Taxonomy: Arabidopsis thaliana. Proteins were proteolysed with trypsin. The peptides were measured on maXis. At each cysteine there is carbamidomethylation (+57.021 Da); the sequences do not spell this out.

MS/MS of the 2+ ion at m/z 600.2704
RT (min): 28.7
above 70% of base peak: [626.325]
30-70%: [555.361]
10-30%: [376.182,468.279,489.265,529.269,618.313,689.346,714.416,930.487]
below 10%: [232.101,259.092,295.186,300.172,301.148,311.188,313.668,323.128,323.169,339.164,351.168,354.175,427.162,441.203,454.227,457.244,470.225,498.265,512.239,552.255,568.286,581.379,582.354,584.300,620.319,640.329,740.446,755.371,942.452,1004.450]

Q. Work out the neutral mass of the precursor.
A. 1198.526 Da, calculated as (m/z − 1.00728) × 2.

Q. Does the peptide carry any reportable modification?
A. Modifications to report: none.

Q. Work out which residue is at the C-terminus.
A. That is arginine (R).

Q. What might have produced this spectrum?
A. EEWEPPQER - 0.99

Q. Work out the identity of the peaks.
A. 259.092 (b2), 313.668 (y5^2), 323.169 (int(PPQ)), 427.162 (b3-H2O), 512.239 (y4-NH3), 529.269 (y4), 626.325 (y5), 755.371 (y6)

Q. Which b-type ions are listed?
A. b2.

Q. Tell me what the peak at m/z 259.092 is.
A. The peak at m/z 259.092 belongs to b2, i.e. the first 2 residues (EE), charge 1+.

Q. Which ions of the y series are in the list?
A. y4, y5 and y6.